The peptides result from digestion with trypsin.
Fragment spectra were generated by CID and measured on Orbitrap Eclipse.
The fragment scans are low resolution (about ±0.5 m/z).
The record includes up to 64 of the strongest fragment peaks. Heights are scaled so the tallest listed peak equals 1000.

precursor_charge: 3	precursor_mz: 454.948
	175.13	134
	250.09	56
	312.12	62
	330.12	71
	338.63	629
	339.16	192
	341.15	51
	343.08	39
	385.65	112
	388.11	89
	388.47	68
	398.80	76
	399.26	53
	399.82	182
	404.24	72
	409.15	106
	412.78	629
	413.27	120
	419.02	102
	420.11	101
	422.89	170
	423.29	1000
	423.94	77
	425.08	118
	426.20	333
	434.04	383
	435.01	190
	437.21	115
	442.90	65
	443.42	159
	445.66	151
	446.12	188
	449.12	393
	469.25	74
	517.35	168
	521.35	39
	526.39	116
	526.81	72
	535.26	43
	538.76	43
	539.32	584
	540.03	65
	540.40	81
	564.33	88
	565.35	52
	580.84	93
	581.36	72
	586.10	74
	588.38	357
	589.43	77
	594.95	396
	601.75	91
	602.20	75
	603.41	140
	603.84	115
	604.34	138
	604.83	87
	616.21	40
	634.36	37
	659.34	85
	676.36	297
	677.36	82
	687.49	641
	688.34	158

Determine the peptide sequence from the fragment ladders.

Precursor at m/z 454.948 and 3+, hence neutral mass 1361.822 Da.

Reading the y ions from the C-terminus, with water plus a proton (19.018) as the start:
y1 175.13: +156.11 = R
y2 312.12: +136.99 = H
y3 426.20: +114.08 = N
y4 539.32: +113.12 = L/I
y5 676.36: +137.04 = H
Last y ion to whole peptide (MH+): 686.47 = an unread stretch

The b-ion series, read from the N-terminus, with a start of 1.007 (one proton):
b1 404.24: +403.23 = V with the terminal +304.21
b2 517.35: +113.11 = L/I
b3 588.38: +71.03 = A
b4 687.49: +99.11 = V

Spectrum assigned to [TMTpro]-VIAVHLNHR (calc. 1361.822 Da). The mass differences alone cannot distinguish L from I.

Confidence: very high
Fragment matches: 175.13 y1, 312.12 y2, 338.63 y5++, 388.47 y6++, 404.24 b1, 409.15 y3-NH3, 412.78 b5++, 426.20 y3, 449.12 precursor-H2O+++, 469.25 b6++, 517.35 b2, 526.39 b7++, 539.32 y4, 588.38 b3, 589.43 b3 iso1, 594.95 b8++, 659.34 y5-NH3, 676.36 y5, 677.36 y5 iso1, 687.49 b4, 688.34 b4 iso1